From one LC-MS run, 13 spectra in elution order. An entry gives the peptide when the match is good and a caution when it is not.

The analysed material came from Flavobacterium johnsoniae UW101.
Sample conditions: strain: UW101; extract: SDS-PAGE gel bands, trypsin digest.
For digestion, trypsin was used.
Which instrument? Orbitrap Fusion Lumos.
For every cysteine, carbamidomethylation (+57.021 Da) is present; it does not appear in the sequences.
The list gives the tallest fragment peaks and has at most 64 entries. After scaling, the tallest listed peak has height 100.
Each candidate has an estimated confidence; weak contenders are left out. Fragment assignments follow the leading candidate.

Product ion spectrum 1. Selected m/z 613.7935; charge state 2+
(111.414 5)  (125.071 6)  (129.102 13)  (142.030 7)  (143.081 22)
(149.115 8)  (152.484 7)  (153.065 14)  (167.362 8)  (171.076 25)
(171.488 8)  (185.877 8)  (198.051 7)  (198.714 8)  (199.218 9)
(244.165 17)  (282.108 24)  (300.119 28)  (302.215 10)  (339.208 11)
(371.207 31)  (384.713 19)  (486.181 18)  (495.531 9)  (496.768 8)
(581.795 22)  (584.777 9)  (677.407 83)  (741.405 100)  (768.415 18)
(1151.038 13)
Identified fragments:
m/z 244.165: y2 +PK
m/z 741.405: y6
m/z 371.207: y6++
m/z 171.076: b2 +[Delta:H(2)C(2)]-GS
m/z 300.119: b3 +E
m/z 486.181: b5 +AD
m/z 129.102: y1-H2O
m/z 677.407: y6-CH4SO
m/z 339.208: y6-CH4SO++
m/z 153.065: b2-H2O
m/z 282.108: b3-H2O
m/z 143.081: a2
m/z 581.795: prec-CH4SO++
Likeliest peptide: [Delta:H(2)C(2)]-GSEADPRPM[Oxidation]PK (confidence 0.35)
Precursor neutral mass: 1225.572 Da

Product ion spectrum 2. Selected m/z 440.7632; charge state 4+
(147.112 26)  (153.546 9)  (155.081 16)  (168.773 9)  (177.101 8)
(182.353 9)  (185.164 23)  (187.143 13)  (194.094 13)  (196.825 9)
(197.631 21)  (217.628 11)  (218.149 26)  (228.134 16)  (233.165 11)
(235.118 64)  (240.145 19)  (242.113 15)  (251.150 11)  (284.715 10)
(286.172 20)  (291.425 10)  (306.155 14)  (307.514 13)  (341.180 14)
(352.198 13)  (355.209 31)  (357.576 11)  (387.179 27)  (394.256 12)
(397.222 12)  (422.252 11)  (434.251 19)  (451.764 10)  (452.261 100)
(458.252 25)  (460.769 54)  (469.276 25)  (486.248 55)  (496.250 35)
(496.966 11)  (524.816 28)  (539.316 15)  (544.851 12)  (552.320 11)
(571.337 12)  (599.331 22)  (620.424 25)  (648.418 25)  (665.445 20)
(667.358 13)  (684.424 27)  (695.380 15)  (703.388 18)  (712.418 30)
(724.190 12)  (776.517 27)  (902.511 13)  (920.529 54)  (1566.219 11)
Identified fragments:
m/z 147.112: y1 +K
m/z 218.149: y2 +A
m/z 355.209: y3 +H
m/z 452.261: y4 +P
m/z 920.529: y9
m/z 460.769: y9++
m/z 307.514: y9+++
m/z 524.816: y10++ +K
m/z 240.145: b2 +[Delta:H(2)C(2)]-RG
m/z 387.179: b3 +M[Oxidation]
m/z 194.094: b3++
m/z 486.248: b4 +V
m/z 599.331: b5 +I
m/z 712.418: b6 +I
m/z 434.251: y4-H2O
m/z 902.511: y9-H2O
m/z 451.764: y9-H2O++
m/z 422.252: b4-CH4SO
m/z 648.418: b6-CH4SO
m/z 776.517: b7-CH4SO
m/z 458.252: a4
m/z 571.337: a5
m/z 684.424: a6
m/z 155.081: int(PG)
m/z 235.118: int(PH)
m/z 242.113: int(PGS)
m/z 306.155: int(PHA)
m/z 341.180: int(PGSV)
m/z 469.276: int(PGSVK)
Likeliest peptide: [Delta:H(2)C(2)]-RGM[Oxidation]VIIKPGSVKPHAK (confidence 0.85)
Precursor mass error: -3.1 ppm
Protein match: Elongation factor Tu (tuf, A5FIJ9)
Precursor neutral mass: 1759.024 Da

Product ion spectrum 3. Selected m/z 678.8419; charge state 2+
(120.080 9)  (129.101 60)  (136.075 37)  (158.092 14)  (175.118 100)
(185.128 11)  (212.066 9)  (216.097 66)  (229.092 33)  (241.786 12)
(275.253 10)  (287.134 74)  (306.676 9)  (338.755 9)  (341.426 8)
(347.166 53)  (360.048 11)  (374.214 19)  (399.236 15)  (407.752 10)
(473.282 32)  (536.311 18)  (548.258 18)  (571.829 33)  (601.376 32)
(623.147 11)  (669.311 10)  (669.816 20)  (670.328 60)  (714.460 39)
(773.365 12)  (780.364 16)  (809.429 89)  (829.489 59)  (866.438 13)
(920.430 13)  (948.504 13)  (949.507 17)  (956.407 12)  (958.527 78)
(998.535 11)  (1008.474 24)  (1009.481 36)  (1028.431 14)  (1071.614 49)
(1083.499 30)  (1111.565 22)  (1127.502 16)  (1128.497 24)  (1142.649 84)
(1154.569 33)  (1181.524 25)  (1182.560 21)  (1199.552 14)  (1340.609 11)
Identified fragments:
m/z 175.118: y1 +R
m/z 809.429: y6
m/z 229.092: b2 +NN
m/z 548.258: b4 +YR
m/z 773.365: b6 +PQ
m/z 920.430: b7 +F
m/z 1083.499: b8 +Y
m/z 1182.560: b9 +V
m/z 158.092: y1-NH3
m/z 948.504: y7-NH3
m/z 1111.565: y8-NH3
m/z 212.066: b2-NH3
m/z 1154.569: a9
m/z 670.328: prec-NH3++
m/z 120.080: immonium F
m/z 136.075: immonium Y
Likeliest peptide: NNYRPQFYVR (confidence 0.99)
Precursor mass error: -3.1 ppm
Protein match: Elongation factor Tu (tuf, A5FIJ9)
Precursor neutral mass: 1355.669 Da
Peptide ends: one end was not made by the enzyme

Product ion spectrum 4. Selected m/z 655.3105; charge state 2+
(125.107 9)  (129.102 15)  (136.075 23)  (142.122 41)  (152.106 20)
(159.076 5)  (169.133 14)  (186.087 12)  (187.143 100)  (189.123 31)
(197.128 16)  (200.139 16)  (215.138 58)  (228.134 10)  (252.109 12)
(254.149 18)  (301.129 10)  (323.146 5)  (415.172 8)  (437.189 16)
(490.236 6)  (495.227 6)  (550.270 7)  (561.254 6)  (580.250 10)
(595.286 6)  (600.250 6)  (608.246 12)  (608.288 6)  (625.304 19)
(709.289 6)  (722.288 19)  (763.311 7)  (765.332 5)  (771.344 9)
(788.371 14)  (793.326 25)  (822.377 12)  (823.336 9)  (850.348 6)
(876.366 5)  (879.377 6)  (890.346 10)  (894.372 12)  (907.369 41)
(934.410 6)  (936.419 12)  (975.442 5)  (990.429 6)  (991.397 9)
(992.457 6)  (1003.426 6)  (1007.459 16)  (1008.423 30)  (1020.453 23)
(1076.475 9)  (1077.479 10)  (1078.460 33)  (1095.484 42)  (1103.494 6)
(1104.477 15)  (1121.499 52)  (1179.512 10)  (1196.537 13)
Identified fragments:
m/z 189.123: y2 +LG
m/z 625.304: y6
m/z 788.371: y7 +Y
m/z 1095.484: y10 +GSY
m/z 1196.537: y11 +T
m/z 215.138: b2 +LT
m/z 822.377: b7
m/z 936.419: b8 +N
m/z 1007.459: b9 +A
m/z 1121.499: b10 +N
m/z 561.254: b10++
m/z 771.344: y7-NH3
m/z 934.410: y8-NH3
m/z 1020.453: y9-H2O
m/z 1077.479: y10-H2O
m/z 1078.460: y10-NH3
m/z 1179.512: y11-NH3
m/z 197.128: b2-H2O
m/z 254.149: b3-H2O
m/z 990.429: b9-NH3
m/z 495.227: b9-H2O++
m/z 1103.494: b10-H2O
m/z 1104.477: b10-NH3
m/z 187.143: a2
m/z 159.076: int(TG)
m/z 186.087: int(NA)
m/z 200.139: int(NL-CO)
m/z 228.134: int(NL)
m/z 252.109: int(HN)
m/z 301.129: int(YH)
m/z 323.146: int(HNA)
m/z 415.172: int(YHN)
m/z 437.189: int(HNAN)
m/z 136.075: immonium Y
Likeliest peptide: LTGSYYHNANLG (confidence 0.99)
Precursor mass error: -2.6 ppm
Protein match: Porin (Fjoh_1779, A5FJ03)
Precursor neutral mass: 1308.606 Da
Peptide ends: one end was not made by the enzyme

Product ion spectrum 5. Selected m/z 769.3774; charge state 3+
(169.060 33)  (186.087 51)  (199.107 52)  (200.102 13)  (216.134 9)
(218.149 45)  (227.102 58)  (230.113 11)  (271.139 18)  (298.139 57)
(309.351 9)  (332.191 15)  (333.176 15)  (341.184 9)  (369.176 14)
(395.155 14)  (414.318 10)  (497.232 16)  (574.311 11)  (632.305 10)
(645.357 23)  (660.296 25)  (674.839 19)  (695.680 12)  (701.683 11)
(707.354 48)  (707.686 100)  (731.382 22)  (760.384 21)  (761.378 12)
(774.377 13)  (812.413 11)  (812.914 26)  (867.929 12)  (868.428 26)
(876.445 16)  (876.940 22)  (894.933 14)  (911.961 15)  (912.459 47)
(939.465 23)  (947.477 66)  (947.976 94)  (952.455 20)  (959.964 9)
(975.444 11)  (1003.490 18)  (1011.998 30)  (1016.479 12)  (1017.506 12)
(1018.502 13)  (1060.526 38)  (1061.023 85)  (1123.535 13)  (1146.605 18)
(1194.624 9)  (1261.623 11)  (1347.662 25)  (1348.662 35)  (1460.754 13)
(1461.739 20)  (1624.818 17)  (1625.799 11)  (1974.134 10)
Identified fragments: no assignments
Likeliest peptide: unidentified
Precursor neutral mass: 2305.110 Da

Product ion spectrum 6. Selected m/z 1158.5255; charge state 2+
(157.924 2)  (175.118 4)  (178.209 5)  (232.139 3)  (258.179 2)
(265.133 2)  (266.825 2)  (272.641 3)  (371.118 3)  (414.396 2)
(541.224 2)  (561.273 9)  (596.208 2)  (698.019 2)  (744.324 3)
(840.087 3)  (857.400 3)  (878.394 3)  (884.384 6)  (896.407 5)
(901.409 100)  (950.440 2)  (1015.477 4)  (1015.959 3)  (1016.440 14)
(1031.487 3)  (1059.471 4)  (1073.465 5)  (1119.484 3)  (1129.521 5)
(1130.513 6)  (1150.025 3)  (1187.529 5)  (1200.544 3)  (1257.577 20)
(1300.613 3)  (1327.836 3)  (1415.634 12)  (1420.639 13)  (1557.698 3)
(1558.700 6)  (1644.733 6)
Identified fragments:
m/z 175.118: y1 +R
m/z 232.139: y2 +G
m/z 561.273: y6
m/z 901.409: y9 +PNE
m/z 1016.440: y10 +D
m/z 1129.521: y11 +I
m/z 1257.577: y13 +GA
m/z 1420.639: y14 +Y
m/z 1557.698: y15 +H
m/z 1644.733: y16 +S
m/z 1015.959: y20++
m/z 1073.465: y21++ +N[Deamidated]
m/z 896.407: b9
m/z 1059.471: b10 +Y
m/z 1187.529: b12 +GA
m/z 1300.613: b13 +I
m/z 1415.634: b14 +D
m/z 878.394: b17++ +PNE
m/z 884.384: y9-NH3
m/z 541.224: b6-H2O
m/z 1558.700: y15 isotope
Likeliest peptide: AVN[Deamidated]DGTISHYGAIDPNEGGNTGR (confidence 0.98)
Precursor mass error: -2.2 ppm
Protein match: TonB-dependent receptor (Fjoh_3901, A5FD15)
Precursor neutral mass: 2315.036 Da

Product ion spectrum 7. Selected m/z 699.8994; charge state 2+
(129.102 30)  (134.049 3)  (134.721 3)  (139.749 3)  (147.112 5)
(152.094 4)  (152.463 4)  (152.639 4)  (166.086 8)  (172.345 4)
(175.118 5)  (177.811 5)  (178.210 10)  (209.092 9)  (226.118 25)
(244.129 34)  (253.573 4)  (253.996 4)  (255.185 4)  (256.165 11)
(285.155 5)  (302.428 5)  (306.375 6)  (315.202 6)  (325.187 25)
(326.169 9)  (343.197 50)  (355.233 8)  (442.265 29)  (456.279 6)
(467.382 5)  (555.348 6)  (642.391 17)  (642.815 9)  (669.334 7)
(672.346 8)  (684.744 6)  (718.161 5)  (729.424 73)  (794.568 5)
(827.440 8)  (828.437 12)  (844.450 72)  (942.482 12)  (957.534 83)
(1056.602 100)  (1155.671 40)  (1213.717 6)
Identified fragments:
m/z 175.118: y1 +R
m/z 642.391: y6
m/z 729.424: y7 +S
m/z 844.450: y8 +D
m/z 957.534: y9 +I
m/z 1056.602: y10 +V
m/z 1155.671: y11 +V
m/z 244.129: b2 +DK
m/z 343.197: b3 +V
m/z 442.265: b4 +V
m/z 555.348: b5 +I
m/z 226.118: b2-H2O
m/z 325.187: b3-H2O
m/z 326.169: b3-NH3
m/z 315.202: a3
Likeliest peptide: DKVVIDSPSIVAR (confidence 0.99)
Precursor mass error: -2.6 ppm
Protein match: Cell shape-determining protein MreB (mreB, A5FJX8)
Precursor neutral mass: 1397.784 Da
Peptide ends: one end was not made by the enzyme

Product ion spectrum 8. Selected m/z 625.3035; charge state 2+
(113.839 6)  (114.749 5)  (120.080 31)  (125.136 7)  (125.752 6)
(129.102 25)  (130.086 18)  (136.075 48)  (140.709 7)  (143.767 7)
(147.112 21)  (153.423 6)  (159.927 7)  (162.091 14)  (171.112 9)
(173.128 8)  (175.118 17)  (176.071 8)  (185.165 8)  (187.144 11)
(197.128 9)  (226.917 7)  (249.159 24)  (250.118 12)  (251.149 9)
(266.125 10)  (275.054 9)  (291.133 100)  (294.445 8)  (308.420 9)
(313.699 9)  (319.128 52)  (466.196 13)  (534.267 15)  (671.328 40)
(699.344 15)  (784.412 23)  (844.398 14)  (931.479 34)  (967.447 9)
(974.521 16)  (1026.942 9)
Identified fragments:
m/z 147.112: y1 +K
m/z 534.267: y4 +QQM
m/z 671.328: y5 +H
m/z 784.412: y6 +L
m/z 931.479: y7 +F
m/z 319.128: b2 +[Delta:H(2)C(2)]-EY
m/z 466.196: b3 +F
m/z 844.398: b6 +LHQ
m/z 129.102: y1-H2O
m/z 130.086: y1-NH3
m/z 291.133: a2
m/z 251.149: int(LH)
m/z 266.125: int(HQ)
m/z 120.080: immonium F
m/z 136.075: immonium Y
Likeliest peptide: [Delta:H(2)C(2)]-EYFLHQQMK (confidence 0.90)
Precursor mass error: -2.9 ppm
Protein match: Lon protease (lon, A5FG89)
Precursor neutral mass: 1248.592 Da

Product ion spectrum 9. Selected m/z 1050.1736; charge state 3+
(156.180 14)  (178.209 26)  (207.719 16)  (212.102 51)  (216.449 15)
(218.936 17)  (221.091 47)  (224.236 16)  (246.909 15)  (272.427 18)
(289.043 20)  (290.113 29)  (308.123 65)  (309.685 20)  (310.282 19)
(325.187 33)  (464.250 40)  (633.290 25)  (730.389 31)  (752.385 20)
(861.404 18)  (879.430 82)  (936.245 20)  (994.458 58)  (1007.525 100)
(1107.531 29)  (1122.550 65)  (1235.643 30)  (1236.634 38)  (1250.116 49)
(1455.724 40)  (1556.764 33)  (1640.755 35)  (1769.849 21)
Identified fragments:
m/z 1007.525: y8
m/z 1122.550: y9 +N[Deamidated]
m/z 1235.643: y10 +L
m/z 1455.724: y12 +GY
m/z 1556.764: y13 +T
m/z 221.091: b2 +YG
m/z 308.123: b3 +S
m/z 290.113: b3-H2O
m/z 633.290: b6-H2O
m/z 325.187: int(PNI)
m/z 730.389: int(PNIKYN)
Likeliest peptide: YGSLTEPNIKYNPDTGYLN[Deamidated]GEQYNIRK (confidence 0.90)
Precursor mass error: -5.1 ppm
Protein match: SusC-like TonB-dependent receptor (Fjoh_0736, A5FLZ8)
Precursor neutral mass: 3147.499 Da

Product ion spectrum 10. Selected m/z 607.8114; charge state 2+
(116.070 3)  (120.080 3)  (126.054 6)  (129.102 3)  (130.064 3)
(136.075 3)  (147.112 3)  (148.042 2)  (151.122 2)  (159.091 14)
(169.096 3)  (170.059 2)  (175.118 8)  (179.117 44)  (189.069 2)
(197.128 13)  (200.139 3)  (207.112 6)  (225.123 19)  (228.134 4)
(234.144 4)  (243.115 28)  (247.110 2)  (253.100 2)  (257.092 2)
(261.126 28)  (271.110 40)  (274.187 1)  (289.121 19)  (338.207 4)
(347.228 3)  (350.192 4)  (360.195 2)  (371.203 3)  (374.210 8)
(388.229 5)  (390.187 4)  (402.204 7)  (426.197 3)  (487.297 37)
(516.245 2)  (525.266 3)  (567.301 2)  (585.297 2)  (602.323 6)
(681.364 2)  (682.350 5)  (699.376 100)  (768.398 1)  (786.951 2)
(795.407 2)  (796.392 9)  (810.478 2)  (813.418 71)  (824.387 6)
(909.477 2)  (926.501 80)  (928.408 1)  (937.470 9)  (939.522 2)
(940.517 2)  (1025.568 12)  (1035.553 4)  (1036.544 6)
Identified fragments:
m/z 175.118: y1 +R
m/z 274.187: y2 +V
m/z 388.229: y3 +N
m/z 487.297: y4 +V
m/z 602.323: y5 +D
m/z 699.376: y6 +P
m/z 350.192: y6++
m/z 813.418: y7 +N
m/z 926.501: y8 +L
m/z 1025.568: y9 +V
m/z 289.121: b2 +[Acetyl]-M[Oxidation]V
m/z 402.204: b3 +L
m/z 516.245: b4 +N
m/z 371.203: y3-NH3
m/z 585.297: y5-NH3
m/z 681.364: y6-H2O
m/z 682.350: y6-NH3
m/z 795.407: y7-H2O
m/z 796.392: y7-NH3
m/z 909.477: y8-NH3
m/z 225.123: b2-CH4SO
m/z 271.110: b2-H2O
m/z 338.207: b3-CH4SO
m/z 261.126: a2
m/z 374.210: a3
m/z 200.139: int(LN-CO)
m/z 228.134: int(LN)
m/z 426.197: int(NPDV)
m/z 525.266: int(PDVNV)
Likeliest peptide: [Acetyl]-M[Oxidation]VLNPDVNVR (confidence 0.90)
Precursor mass error: -3.5 ppm
Protein match: 4Fe-4S ferredoxin, iron-sulfur binding domain protein (Fjoh_1635, A5FJF2)
Precursor neutral mass: 1213.608 Da

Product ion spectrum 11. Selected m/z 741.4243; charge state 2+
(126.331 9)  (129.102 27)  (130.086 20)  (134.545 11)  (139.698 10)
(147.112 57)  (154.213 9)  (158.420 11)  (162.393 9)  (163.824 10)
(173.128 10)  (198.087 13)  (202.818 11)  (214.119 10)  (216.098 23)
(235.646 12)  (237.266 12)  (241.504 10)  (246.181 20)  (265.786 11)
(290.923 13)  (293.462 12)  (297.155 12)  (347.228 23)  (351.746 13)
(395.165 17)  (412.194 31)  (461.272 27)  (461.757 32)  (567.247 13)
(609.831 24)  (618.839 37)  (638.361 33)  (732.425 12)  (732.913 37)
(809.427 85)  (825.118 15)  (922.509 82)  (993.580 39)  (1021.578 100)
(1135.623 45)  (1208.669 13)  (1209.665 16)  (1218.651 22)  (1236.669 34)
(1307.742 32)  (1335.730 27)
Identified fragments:
m/z 147.112: y1 +K
m/z 246.181: y2 +V
m/z 347.228: y3 +T
m/z 461.272: y4 +N
m/z 412.194: b3 +[Delta:H(2)C(2)]-RND
m/z 638.361: b5 +LI
m/z 809.427: b7 +GN
m/z 922.509: b8 +L
m/z 461.757: b8++
m/z 1021.578: b9 +V
m/z 1135.623: b10 +N
m/z 1236.669: b11 +T
m/z 618.839: b11++
m/z 1335.730: b12 +V
m/z 129.102: y1-H2O
m/z 130.086: y1-NH3
m/z 395.165: b3-NH3
m/z 1218.651: b11-H2O
m/z 609.831: b11-H2O++
m/z 993.580: a9
m/z 1208.669: a11
m/z 1307.742: a12
m/z 732.425: prec-H2O++
m/z 732.913: prec-NH3++
m/z 198.087: int(NT-H2O)
m/z 214.119: int(VN)
m/z 216.098: int(NT)
m/z 1209.665: a11 isotope
Likeliest peptide: [Delta:H(2)C(2)]-RNDLIGNLVNTVK (confidence 0.60)
Precursor neutral mass: 1480.834 Da

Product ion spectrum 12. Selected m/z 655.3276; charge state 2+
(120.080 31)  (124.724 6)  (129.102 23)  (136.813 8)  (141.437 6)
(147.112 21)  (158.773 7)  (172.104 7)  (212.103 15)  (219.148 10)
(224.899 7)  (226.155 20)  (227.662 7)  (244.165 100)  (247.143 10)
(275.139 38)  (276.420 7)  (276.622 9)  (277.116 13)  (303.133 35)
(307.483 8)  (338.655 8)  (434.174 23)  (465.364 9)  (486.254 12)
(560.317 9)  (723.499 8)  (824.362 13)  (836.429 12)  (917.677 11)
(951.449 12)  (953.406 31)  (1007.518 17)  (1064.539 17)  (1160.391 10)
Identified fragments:
m/z 147.112: y1 +K
m/z 244.165: y2 +P
m/z 1007.518: y8
m/z 303.133: b2 +[Delta:H(2)C(2)]-FE
m/z 434.174: b3 +M
m/z 824.362: b6 +FKD
m/z 953.406: b7 +E
m/z 129.102: y1-H2O
m/z 226.155: y2-H2O
m/z 275.139: a2
m/z 486.254: int(KDEI)
m/z 120.080: immonium F
Likeliest peptide: [Delta:H(2)C(2)]-FEMFKDEIPK (confidence 0.85)
Precursor mass error: -1.3 ppm
Protein match: UspA domain protein (Fjoh_2708, A5FGE1)
Precursor neutral mass: 1308.641 Da

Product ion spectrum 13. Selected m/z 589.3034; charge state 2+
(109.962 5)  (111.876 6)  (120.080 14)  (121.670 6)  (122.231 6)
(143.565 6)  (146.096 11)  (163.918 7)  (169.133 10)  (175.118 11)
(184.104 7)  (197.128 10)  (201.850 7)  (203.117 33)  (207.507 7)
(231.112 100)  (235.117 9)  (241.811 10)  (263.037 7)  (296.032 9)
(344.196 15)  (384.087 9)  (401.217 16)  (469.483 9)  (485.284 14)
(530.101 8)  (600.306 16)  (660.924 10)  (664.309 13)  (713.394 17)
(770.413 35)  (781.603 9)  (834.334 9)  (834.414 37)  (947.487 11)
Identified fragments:
m/z 175.118: y1 +R
m/z 664.309: y5
m/z 834.414: y7 +GL
m/z 947.487: y8 +L
m/z 231.112: b2 +[Delta:H(2)C(2)]-FG
m/z 344.196: b3 +L
m/z 401.217: b4 +G
m/z 485.284: y4-CH4SO
m/z 600.306: y5-CH4SO
m/z 713.394: y6-CH4SO
m/z 770.413: y7-CH4SO
m/z 146.096: a1
m/z 203.117: a2
m/z 120.080: immonium F
Likeliest peptide: [Delta:H(2)C(2)]-FGLGLDNM[Oxidation]LR (confidence 0.90)
Precursor mass error: -3.3 ppm
Protein match: Uridine phosphorylase (Fjoh_2837, A5FG12)
Precursor neutral mass: 1176.592 Da